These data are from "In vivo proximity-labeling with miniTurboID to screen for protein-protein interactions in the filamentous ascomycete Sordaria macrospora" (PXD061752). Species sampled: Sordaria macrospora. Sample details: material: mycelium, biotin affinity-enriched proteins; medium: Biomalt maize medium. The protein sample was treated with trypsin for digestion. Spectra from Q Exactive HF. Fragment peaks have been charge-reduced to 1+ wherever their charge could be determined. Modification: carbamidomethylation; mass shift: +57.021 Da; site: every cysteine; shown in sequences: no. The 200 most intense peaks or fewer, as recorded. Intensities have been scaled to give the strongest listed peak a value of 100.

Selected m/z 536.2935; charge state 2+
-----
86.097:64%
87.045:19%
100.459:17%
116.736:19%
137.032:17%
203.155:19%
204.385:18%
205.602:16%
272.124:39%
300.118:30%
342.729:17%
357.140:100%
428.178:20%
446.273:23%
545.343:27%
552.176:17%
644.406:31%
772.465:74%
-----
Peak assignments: 357.140 = b4 | 772.465 = y8 | 86.097 = L/I immonium | 272.124 = a3 | 644.406 = y6 | 300.118 = b3 | 545.343 = y5 | 446.273 = y4 | 428.178 = b5
Best hit: (fo)-GDVGAVVGTIR, highly likely
Molecular formula: C45H78N14O16
Theoretical neutral mass: 1070.5720 Da
Share of listed intensity explained: 72%
Protein: Aldehyde dehydrogenase (SMACR_08869, A0A8S8ZEQ2)
Taxon: Sordaria macrospora